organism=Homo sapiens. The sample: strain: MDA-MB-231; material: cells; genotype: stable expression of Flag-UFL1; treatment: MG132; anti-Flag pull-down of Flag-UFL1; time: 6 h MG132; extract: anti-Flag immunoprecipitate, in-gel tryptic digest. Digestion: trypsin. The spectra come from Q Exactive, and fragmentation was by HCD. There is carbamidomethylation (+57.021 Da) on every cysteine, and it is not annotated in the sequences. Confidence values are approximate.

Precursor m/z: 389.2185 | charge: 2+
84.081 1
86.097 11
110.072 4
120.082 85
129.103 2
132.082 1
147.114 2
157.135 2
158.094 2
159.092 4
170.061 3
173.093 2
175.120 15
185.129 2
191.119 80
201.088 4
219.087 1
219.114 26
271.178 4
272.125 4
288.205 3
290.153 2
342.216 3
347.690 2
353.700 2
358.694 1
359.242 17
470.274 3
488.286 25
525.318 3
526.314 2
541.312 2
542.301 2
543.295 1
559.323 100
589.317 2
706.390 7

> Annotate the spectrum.
m/z 175.120: y(1) +R
m/z 288.205: y(2) +L
m/z 359.242: y(3) +A
m/z 488.286: y(4) +E
m/z 559.323: y(5) +A
m/z 706.390: y(6) +F
m/z 353.700: y(6)^2+
m/z 219.114: b(2) +AF
m/z 290.153: b(3) +A
m/z 158.094: y(1)-NH3
m/z 271.178: y(2)-NH3
m/z 342.216: y(3)-NH3
m/z 470.274: y(4)-H2O
m/z 541.312: y(5)-H2O
m/z 542.301: y(5)-NH3
m/z 191.119: a(2)
m/z 157.135: AL-CO internal
m/z 173.093: AE-CO internal
m/z 185.129: AL internal
m/z 201.088: AE internal
m/z 272.125: AEA internal
m/z 86.097: Imm-L/I
m/z 120.082: Imm-F

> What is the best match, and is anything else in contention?
AFAEALR (very high, 99%)

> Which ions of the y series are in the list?
y1, y2, y3, y4, y5 and y6.